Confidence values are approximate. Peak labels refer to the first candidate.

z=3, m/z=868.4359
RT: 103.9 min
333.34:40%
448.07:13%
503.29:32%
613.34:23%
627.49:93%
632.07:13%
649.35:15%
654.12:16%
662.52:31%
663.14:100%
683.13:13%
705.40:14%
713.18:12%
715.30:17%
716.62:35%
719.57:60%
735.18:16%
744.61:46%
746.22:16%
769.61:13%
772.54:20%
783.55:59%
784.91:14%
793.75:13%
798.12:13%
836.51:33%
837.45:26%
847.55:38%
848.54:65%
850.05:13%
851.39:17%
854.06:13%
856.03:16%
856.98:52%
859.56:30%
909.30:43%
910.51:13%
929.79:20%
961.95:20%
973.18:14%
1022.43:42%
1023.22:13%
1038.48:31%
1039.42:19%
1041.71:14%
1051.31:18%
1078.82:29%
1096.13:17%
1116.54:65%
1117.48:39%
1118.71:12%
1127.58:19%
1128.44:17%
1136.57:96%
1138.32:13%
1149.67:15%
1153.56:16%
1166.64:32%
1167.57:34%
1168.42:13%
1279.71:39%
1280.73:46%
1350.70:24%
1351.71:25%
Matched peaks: y3 at 333.34 | y4 at 448.07 | y7 at 746.22 | y8 at 909.30 | y9 at 1038.48 | y10 at 1166.64 | y11 at 1279.71 | y12 at 1350.70 | y13²⁺ at 744.61 | y20²⁺ at 1051.31 | b3 at 503.29 | b5 at 715.30 | b10 at 1116.54 | b11²⁺ at 627.49 | b12²⁺ at 663.14 | b13²⁺ at 719.57 | b14²⁺ at 783.55 | b16²⁺ at 929.79 | b18²⁺ at 1022.43 | b19²⁺ at 1078.82 | b12-H2O²⁺ at 654.12 | y9 13C at 1039.42 | b10 13C at 1117.48 | y12 13C at 1351.71
Top hit: (tmt)-GTDIVTGGADHALQEYNAIDGTR, confident
Molecular formula: C107[13C]4H176N31[15N]O40 | Precursor mass error: +1.3 ppm | Matched intensity: 50% | Bond coverage: 12 of 22 | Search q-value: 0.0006 | Source protein: WD domain (PAPYR_1369, A0ABQ8UXS4) | Protein positions: 32-54 | Protein's organism: Paratrimastix pyriformis | Observed mass: 2602.286 Da | Order not shown by the fragments: G1-D3, I4-V5, T6-D10, N17-A18, G21-R23

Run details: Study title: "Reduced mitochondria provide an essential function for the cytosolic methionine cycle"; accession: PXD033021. This sample is of Paratrimastix pyriformis origin. Recorded for this sample: material: cells; tmt channels: differential centrifugation subcellular fractions (LOPIT). enzyme=trypsin. The instrument in this experiment was Orbitrap Fusion; ions were fragmented by CID. MS2 resolution: low (0.5 m/z tolerance).